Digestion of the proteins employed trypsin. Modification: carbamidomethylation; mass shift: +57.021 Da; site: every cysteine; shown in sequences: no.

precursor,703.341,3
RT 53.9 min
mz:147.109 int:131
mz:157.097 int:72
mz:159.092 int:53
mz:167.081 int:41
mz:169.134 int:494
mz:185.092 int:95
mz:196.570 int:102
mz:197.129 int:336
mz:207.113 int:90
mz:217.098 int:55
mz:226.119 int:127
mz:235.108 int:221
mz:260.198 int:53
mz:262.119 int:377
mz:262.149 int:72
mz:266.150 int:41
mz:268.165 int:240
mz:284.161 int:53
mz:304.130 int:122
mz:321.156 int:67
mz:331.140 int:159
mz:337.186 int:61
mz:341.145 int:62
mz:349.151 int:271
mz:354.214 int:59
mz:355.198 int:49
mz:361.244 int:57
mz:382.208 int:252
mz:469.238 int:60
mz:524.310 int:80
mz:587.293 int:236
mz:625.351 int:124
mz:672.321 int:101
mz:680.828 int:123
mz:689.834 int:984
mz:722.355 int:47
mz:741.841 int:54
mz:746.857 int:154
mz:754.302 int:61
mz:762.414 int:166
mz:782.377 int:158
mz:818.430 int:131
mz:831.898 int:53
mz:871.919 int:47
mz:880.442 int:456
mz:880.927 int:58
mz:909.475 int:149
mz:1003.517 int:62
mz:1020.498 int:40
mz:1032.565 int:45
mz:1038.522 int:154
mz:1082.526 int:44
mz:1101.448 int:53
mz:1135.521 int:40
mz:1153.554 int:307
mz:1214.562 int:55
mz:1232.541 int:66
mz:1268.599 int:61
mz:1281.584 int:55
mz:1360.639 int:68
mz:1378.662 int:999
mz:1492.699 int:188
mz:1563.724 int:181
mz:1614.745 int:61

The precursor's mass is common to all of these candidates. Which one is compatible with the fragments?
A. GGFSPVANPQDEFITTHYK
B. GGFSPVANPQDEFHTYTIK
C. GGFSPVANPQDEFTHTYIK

Answer: B, GGFSPVANPQDEFHTYTIK. Matched b and y ions: 14 for A, 18 for B and 16 for C.

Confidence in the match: 99%
Fragment assignments: 157.097 int. SP-CO; 167.081 int. SP-H2O; 169.134 int. PV-CO; 185.092 int. SP; 197.129 int. PV; 207.113 int. FS-CO; 217.098 int. FS-H2O; 226.119 int. PQ; 235.108 int. FS; 260.198 y2; 262.119 b3; 266.150 int. SPV-H2O; 268.165 int. PVA; 284.161 int. SPV; 321.156 a4; 331.140 b4-H2O; 341.145 int. PQD; 349.151 b4; 355.198 int. SPVA; 361.244 y3; 382.208 int. PVAN; 524.310 y4; 625.351 y5; 680.828 y11-H2O++; 689.834 y11++; 746.857 y12++; 762.414 y6; 782.377 y13++; 831.898 y14++; 871.919 y15-NH3++; 880.442 y15++; 909.475 y7; 1020.498 y8-H2O; 1038.522 y8; 1135.521 y9-H2O; 1153.554 y9; 1360.639 y11-H2O; 1378.662 y11; 1492.699 y12; 1563.724 y13